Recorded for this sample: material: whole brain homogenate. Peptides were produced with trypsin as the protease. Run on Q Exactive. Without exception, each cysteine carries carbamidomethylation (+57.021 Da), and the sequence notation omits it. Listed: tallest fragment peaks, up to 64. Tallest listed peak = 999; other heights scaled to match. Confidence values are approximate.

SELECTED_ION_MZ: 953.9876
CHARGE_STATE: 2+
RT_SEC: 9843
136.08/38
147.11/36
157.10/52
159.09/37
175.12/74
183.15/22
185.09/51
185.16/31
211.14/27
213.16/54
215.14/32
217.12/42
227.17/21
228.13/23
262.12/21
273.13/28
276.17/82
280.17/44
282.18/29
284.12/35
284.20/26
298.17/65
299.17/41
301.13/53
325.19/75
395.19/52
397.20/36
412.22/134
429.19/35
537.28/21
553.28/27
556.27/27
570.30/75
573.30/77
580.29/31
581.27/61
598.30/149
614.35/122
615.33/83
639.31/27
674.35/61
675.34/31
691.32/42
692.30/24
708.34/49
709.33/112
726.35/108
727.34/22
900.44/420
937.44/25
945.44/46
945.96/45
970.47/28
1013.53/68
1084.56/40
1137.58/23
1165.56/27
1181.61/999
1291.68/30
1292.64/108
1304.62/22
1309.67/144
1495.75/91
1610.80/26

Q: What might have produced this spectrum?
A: SPLNWQPALPETPAETR, probability 0.99

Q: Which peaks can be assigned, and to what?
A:
  1181.61 y11
  900.44 y8
  598.30 b5
  1309.67 y12
  412.22 b4
  709.33 b6-17
  1292.64 y12-17
  726.35 b6
  1495.75 y13
  276.17 y2
  573.30 y5
  325.19 internal PLN
  570.30 a5
  175.12 y1
  1013.53 y9
  298.17 b3
  581.27 b5-17
  674.35 y6
  301.13 internal NW
  157.10 a2
  395.19 b4-17
  185.09 b2
  708.34 b6-18
  280.17 b3-18
  1084.56 y10
  159.09 immonium W
  429.19 internal NWQ
  580.29 b5-18
  282.18 internal PAL
  273.13 internal NW-28
  556.27 y5-17
  211.14 internal PL
  228.13 internal LN
  183.15 internal PL-28

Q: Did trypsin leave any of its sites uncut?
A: The peptide contains none.

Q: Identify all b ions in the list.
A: b2, b3, b4, b5 and b6.

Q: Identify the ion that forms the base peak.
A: Peak m/z 1181.61 -> y11: the last 11 residues (PALPETPAETR), charge 1+.

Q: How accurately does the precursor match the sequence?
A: That is an error of +1.1 ppm, since the calculated m/z is 953.9865.